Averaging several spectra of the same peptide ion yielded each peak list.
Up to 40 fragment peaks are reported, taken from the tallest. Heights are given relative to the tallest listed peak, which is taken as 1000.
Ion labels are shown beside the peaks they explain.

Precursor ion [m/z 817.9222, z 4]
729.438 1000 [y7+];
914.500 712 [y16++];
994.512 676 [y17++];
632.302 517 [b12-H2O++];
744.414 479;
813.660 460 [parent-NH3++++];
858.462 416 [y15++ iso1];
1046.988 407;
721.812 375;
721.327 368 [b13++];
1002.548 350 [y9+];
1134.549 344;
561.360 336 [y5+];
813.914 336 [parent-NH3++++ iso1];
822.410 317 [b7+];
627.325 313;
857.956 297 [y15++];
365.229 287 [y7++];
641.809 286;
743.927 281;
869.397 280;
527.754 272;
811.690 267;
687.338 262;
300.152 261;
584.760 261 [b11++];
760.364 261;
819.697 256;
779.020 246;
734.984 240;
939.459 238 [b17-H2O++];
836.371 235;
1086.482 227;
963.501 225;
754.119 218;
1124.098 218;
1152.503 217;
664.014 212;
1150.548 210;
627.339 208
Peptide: VFHPNINSN(+0.98)GSIC(+57.02)LDILKDQWSPALTISK
Estimated probability: 0.85
Other contenders: -
Modified residues: deamidation on N9 and carbamidomethylation on C13
Calculated mass: 3267.6598 Da
Matched intensity: 49%
Bonds covered: 8 of 28

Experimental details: The material is from Zea mays. Fragmentation used: CID.